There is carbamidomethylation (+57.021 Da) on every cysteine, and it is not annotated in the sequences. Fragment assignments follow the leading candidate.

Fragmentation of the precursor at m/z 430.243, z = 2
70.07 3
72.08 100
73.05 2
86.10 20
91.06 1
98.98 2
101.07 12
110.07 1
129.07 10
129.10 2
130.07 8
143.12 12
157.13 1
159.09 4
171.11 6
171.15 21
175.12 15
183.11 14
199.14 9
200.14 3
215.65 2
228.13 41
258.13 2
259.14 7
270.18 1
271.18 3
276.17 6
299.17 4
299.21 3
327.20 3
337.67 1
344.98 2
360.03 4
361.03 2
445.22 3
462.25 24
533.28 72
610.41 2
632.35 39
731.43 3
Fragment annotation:
| m/z | ion |
|---|---|
| 72.08 | immonium V |
| 101.07 | a2 |
| 129.07 | b2 |
| 143.12 | internal-AV-CO |
| 159.09 | immonium W |
| 171.11 | internal-AV |
| 171.15 | internal-VV-CO |
| 175.12 | y1 |
| 199.14 | internal-VV |
| 200.14 | a3 |
| 228.13 | b3 |
| 258.13 | internal-AW |
| 259.14 | y2-NH3 |
| 270.18 | internal-AVV |
| 276.17 | y2 |
| 299.21 | a4 |
| 327.20 | b4 |
| 445.22 | y3-NH3 |
| 462.25 | y3 |
| 533.28 | y4 |
| 632.35 | y5 |
| 731.43 | y6 |
Top hit: GAVVAWTR, probability 0.99
Molecular formula: C39H62N12O10
Theoretical neutral mass: 858.4712 Da
Cleavages seen: 6 of 7
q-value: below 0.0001
Protein match: Short-chain dehydrogenase/reductase (FRAAL3241, Q0RKS0)
Protein's organism: Frankia alni
Neutral mass: 858.471 Da

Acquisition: Sample: Frankia alni ACN14a. Recorded for this sample: strain: ACN14a. Digestion was done with trypsin. Analysis was carried out on Q Exactive.